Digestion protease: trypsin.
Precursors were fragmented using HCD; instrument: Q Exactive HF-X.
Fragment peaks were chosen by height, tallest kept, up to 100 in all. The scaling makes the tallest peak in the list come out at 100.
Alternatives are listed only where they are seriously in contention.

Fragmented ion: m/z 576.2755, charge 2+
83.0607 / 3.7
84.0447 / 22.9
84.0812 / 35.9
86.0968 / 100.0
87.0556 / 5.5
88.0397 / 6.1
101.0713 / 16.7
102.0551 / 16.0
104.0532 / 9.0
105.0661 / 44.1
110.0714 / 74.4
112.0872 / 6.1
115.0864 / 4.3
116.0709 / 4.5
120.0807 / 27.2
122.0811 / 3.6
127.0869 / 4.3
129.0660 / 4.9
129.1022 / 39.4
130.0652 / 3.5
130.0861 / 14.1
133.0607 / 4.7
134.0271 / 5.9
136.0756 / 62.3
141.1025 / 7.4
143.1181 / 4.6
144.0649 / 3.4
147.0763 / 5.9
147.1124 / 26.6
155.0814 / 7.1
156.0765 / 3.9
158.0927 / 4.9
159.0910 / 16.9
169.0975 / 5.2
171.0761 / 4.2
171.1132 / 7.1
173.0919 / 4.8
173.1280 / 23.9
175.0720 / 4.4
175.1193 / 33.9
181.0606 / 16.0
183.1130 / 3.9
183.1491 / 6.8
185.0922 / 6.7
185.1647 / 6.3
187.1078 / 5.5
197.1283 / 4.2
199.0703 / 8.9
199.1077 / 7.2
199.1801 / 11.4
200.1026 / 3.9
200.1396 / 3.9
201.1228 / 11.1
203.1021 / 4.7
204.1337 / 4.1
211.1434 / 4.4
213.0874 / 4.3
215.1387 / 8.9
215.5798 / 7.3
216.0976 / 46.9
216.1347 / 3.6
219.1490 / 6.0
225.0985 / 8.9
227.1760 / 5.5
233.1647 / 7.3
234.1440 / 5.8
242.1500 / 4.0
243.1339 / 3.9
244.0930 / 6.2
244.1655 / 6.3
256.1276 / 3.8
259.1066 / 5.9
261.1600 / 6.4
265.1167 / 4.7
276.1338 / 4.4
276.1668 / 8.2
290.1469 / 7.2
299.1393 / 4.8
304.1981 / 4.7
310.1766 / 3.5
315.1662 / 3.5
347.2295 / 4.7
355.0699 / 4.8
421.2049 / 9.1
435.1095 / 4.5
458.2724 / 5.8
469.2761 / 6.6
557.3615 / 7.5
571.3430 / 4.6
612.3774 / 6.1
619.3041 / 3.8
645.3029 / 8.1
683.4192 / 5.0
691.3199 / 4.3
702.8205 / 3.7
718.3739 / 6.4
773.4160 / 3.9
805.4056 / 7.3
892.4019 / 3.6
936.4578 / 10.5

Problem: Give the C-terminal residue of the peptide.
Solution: K = lysine.

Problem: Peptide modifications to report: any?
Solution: Modified: yes (carboxymethylation on C5).

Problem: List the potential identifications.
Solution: SQMSC(cm)PLTVK
Estimated confidence: near certain

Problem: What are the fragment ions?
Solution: 84.0447: immonium Q-NH3 | 84.0812: immonium K-NH3 | 86.0968: immonium L/I | 101.0713: immonium Q | 104.0532: immonium M | 129.1022: y1-H2O | 130.0861: y1-NH3 | 147.1124: y1 | 199.0703: b2-NH3 | 216.0976: b2 | 347.2295: y3 | 557.3615: y5 | 718.3739: y6 | 805.4056: y7 | 936.4578: y8

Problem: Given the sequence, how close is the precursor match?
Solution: The expected m/z is 576.2754, making the error +0.2 ppm.

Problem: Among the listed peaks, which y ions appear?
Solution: y1, y3, y5, y6, y7 and y8.

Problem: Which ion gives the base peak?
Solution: For m/z 86.0968, the assignment is immonium L/I: the immonium ion of leucine or isoleucine.